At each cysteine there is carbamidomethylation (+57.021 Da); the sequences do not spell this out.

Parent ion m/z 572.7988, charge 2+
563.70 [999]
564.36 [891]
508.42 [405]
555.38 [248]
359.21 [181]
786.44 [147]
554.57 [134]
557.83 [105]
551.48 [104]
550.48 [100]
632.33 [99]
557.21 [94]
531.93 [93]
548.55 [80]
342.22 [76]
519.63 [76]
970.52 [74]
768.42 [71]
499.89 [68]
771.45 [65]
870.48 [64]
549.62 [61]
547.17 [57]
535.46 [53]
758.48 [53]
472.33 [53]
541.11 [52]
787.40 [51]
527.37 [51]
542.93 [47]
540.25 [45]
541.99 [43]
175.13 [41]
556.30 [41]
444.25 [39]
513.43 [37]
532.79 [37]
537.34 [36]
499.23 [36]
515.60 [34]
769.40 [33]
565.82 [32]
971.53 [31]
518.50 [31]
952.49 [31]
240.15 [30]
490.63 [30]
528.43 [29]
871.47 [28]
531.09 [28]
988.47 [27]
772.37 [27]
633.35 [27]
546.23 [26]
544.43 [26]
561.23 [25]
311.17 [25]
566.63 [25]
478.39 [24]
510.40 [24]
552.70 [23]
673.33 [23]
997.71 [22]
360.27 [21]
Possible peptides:
#1 EQVRCIPSR: firm, 99%
PTMs: only the fixed ones
Calculated monoisotopic mass: 1143.5819 Da
Error: +1.0 ppm
Explained peaks: y1 175.13; b2-H2O 240.15; y3-NH3 342.22; y3 359.21; y3 isotope 360.27; y4 472.33; y8^2+ 508.42; b4 513.43; p-H2O^2+ 563.70; y5 632.33; y5 isotope 633.35; b5 673.33; b6-H2O 768.42; y6-NH3 771.45; y6-NH3 isotope 772.37; b6 786.44; b6 isotope 787.40; y7-NH3 870.48; y7-NH3 isotope 871.47; b8-H2O 952.49; b8 970.52; b8 isotope 971.53

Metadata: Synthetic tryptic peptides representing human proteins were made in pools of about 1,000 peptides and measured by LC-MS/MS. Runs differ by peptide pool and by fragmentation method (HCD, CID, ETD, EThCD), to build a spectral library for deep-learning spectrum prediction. The sample: run type: standard; material: synthetic tryptic peptide pool. Instrument = Orbitrap Fusion ETD; fragmentation = CID. Fragment masses are of low resolution, good to about 0.5 m/z. These are synthetic peptides, not a digest.